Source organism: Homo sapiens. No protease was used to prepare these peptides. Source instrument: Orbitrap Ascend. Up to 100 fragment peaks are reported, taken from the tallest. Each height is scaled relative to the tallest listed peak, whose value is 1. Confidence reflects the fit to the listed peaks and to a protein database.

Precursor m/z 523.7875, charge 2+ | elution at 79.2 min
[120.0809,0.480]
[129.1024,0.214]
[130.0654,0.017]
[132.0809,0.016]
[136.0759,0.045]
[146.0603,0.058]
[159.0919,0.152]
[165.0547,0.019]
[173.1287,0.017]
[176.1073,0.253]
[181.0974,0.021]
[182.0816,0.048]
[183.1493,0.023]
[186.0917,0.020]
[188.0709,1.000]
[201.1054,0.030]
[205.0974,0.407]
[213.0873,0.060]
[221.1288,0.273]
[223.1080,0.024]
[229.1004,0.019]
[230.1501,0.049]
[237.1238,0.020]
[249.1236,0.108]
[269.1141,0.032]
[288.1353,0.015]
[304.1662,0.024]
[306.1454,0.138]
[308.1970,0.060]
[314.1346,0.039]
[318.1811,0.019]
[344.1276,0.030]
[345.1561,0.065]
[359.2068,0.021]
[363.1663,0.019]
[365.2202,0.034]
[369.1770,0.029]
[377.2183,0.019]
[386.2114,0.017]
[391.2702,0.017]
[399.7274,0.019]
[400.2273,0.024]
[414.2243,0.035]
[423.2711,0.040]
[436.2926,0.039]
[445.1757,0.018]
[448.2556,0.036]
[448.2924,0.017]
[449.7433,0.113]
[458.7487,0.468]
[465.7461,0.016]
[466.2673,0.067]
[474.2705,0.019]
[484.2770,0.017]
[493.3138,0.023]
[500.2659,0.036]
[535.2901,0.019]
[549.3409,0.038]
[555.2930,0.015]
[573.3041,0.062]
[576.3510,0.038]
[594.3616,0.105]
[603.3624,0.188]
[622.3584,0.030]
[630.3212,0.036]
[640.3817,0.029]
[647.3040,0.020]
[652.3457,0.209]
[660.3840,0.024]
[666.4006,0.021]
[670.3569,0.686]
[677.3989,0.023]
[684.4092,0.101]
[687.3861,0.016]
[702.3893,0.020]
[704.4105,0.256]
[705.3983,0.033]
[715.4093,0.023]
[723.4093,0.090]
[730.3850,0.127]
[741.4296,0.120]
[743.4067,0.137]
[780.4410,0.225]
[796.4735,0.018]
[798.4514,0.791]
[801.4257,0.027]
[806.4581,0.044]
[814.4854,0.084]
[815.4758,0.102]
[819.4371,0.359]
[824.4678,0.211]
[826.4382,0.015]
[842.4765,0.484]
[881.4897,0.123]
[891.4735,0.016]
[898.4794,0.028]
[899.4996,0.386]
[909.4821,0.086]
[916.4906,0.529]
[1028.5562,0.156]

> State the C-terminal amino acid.
Residue: tryptophan (W).

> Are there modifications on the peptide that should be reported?
No, none to report.

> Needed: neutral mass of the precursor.
Computed: 1045.560 Da. Method: (m/z − 1.00728) × 2.

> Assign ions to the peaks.
y1 205.0974
y2 306.1454
y3 363.1663
y5 573.3041
y6 670.3569
y7 798.4514
y7 2+ 399.7274
y8 899.4996
b2 249.1236
b3 377.2183
b4 474.2705
b6 684.4092
b7 741.4296
b8 842.4765
y2-H2O 288.1353
y3-H2O 345.1561
y5-H2O 555.2930
y6-H2O 652.3457
y7-H2O 780.4410
y8-H2O 881.4897
b3-H2O 359.2068
b6-H2O 666.4006
b8-H2O 824.4678
a2 221.1288
a8 814.4854
internal TK 230.1501
internal PPI 308.1970
internal PPIG 365.2202
internal KPPI 436.2926
internal PPIGT 466.2673
F immonium 120.0809
W immonium 159.0919

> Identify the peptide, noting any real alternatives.
FTKPPIGTW
Probability: 99%
Other possibilities: n/a
Probably co-isolated: MPDTPRLFA, charge 2, m/z 524.27; its peaks: b2 229.1004, y2 237.1238, b3 344.1276, b4 445.1757, y5 603.3624, y6 704.4105, y7 819.4371, y8 916.4906